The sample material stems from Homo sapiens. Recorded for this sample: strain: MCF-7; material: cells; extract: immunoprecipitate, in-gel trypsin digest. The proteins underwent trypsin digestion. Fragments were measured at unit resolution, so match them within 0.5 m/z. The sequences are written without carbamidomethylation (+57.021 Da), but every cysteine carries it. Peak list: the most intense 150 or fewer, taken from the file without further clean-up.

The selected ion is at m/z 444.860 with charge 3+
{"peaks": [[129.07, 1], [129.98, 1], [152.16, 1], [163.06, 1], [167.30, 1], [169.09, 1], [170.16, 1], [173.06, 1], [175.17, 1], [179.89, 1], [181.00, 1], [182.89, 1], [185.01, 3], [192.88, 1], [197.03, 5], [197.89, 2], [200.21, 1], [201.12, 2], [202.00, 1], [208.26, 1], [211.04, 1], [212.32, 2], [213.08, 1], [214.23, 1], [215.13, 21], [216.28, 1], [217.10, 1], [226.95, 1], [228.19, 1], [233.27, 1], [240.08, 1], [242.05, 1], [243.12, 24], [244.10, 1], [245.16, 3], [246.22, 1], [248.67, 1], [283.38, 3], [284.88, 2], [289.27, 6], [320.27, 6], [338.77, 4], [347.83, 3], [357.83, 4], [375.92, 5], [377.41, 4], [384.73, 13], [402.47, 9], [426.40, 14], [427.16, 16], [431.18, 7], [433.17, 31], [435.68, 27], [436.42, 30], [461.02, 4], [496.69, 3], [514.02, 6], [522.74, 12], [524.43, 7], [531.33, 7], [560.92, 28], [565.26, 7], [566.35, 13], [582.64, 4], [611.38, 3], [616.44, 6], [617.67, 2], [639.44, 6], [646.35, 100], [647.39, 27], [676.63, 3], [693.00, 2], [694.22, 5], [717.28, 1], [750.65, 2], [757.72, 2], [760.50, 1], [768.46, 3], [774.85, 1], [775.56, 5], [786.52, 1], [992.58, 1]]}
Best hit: RGYFDEEM(+15.99)NR - high
Theoretical neutral mass: 1331.5564 Da
Share of listed intensity explained: 20%
Bond coverage: 6 of 9
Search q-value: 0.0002
Neutral mass: 1331.558 Da
Stretches of unproven order: R1-Y3, N9-R10
Fragment matches: 289.27 = y(2)+ | 436.42 = y(3)+ | 565.26 = y(4)+ | 283.38 = y(4)++ | 694.22 = y(5)+ | 347.83 = y(5)++ | 377.41 = b(3)+ | 524.43 = b(4)+ | 639.44 = b(5)+ | 320.27 = b(5)++ | 768.46 = b(6)+ | 384.73 = b(6)++ | 522.74 = b(8)++